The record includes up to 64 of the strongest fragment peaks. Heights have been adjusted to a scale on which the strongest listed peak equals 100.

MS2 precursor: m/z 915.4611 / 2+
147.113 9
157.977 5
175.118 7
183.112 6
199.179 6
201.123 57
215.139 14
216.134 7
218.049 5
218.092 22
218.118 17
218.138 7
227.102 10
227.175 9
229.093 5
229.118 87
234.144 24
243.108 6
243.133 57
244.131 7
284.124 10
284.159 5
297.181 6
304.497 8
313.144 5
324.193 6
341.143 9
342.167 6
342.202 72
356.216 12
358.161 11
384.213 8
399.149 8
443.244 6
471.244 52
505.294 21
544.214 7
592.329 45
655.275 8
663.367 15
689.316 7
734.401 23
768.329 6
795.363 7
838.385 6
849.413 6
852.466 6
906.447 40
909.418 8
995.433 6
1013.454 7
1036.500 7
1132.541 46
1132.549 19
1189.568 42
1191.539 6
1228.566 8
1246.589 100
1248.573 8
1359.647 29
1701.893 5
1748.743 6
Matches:
#1 DILELGGPEGDAASGTISK (99%)
Modified residues: none | Elemental formula: C77H128N20O31 | Precursor error: +1.2 ppm | Share of listed intensity explained: 70% | Cleavages seen: 13 of 18 | Protein match: DNA methyltransferase 1-associated protein 1 (DMAP1, Q9NPF5) | Position in protein: 9-27 | Species: Homo sapiens | Measured neutral mass: 1828.908 Da | Residues the ladder does not order: D1-I2, P8-E9, G10-D11, G15-I17
Fragment annotation: 147.113 is y1+, 199.179 is int(IL-CO), 201.123 is a2+, 215.139 is int(TI), 216.134 is y2-H2O+, 227.102 is int(PE), 227.175 is int(IL), 229.118 is b2+, 234.144 is y2+, 243.133 is int(LE), 284.124 is int(GPE), 324.193 is b3-H2O+, 341.143 is int(GGPE), 342.202 is b3+, 356.216 is int(ILE), 399.149 is int(PEGD), 471.244 is b4+, 505.294 is y5+, 592.329 is y6+, 663.367 is y7+, 734.401 is y8+, 906.447 is y10+, 1132.549 is y12+, 1189.568 is y13+, 1246.589 is y14+

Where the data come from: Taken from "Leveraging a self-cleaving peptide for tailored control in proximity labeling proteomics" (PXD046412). Biological source: Homo sapiens. Experimental condition: material: cells; extract: streptavidin pull-down of biotinylated proteins. The protease here was trypsin. Source instrument: Q Exactive HF. Peaks come from MaxQuant's processed lists, in which most multiply charged fragments are given as 1+.